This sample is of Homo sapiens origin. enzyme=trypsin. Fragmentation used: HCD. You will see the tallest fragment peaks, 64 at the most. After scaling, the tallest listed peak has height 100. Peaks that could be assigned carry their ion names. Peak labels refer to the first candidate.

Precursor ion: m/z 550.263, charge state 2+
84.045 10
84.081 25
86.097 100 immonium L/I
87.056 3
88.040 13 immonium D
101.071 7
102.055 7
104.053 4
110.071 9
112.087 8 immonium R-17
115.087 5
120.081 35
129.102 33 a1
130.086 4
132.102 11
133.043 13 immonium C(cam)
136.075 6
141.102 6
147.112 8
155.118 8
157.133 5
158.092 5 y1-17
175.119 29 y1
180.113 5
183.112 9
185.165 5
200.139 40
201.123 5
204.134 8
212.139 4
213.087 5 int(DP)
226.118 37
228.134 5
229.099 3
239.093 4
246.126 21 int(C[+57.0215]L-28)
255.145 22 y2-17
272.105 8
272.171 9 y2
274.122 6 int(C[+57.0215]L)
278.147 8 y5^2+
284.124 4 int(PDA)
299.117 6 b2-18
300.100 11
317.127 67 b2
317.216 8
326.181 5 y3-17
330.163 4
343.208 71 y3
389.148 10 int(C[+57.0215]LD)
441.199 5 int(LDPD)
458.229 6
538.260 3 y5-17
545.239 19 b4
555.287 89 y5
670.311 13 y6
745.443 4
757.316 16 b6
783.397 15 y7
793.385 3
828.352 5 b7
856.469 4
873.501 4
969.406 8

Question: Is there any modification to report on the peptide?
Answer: Yes, it carries carbamylation on the N-terminus and carbamidomethylation on C2.

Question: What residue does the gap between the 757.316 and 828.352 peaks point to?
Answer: Peak-to-peak difference 71.036; matches alanine (A), residue mass 71.037.

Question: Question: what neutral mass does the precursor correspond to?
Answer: 1098.511 Da. Working: subtract the proton mass 1.00728 from the m/z, then multiply by 2.

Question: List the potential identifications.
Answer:
#1 [+43.0058]-IC[+57.0215]LDPDAPR, 99%

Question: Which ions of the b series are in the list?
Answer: b2, b4, b6 and b7.